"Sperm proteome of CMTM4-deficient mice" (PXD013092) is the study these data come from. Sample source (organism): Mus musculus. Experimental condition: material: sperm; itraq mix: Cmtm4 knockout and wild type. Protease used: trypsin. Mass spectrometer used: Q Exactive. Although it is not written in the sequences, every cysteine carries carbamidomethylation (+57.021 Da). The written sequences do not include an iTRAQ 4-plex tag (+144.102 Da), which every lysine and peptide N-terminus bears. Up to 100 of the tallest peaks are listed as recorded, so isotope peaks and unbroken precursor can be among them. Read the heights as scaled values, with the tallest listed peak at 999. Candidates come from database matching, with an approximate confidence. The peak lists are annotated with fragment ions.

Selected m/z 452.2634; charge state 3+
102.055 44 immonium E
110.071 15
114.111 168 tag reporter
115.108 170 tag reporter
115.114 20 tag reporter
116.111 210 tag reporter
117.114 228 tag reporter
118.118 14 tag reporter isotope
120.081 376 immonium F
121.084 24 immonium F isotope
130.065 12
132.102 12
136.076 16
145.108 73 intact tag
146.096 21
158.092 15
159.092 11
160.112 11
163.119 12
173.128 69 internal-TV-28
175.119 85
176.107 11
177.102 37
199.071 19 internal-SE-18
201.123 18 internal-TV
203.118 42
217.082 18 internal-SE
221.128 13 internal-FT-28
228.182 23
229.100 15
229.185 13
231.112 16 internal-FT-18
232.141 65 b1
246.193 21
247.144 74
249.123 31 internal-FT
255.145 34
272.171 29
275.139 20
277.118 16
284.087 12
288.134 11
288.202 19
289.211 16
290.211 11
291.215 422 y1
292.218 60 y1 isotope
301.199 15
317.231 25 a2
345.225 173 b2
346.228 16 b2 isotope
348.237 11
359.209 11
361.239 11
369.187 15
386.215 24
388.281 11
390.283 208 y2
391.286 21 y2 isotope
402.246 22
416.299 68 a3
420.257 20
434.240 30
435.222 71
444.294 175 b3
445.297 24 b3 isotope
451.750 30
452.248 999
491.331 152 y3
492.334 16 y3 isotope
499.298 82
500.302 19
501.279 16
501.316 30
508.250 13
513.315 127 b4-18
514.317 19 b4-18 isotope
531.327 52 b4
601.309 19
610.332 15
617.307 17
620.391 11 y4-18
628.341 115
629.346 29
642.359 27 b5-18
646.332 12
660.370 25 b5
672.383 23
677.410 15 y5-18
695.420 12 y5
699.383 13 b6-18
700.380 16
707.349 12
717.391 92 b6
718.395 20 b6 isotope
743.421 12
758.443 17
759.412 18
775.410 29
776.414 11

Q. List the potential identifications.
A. SLVSEGFTVK
Posterior probability: 99%

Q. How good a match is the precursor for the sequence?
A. Referenced to the computed m/z of 452.2655, the error is -4.7 ppm.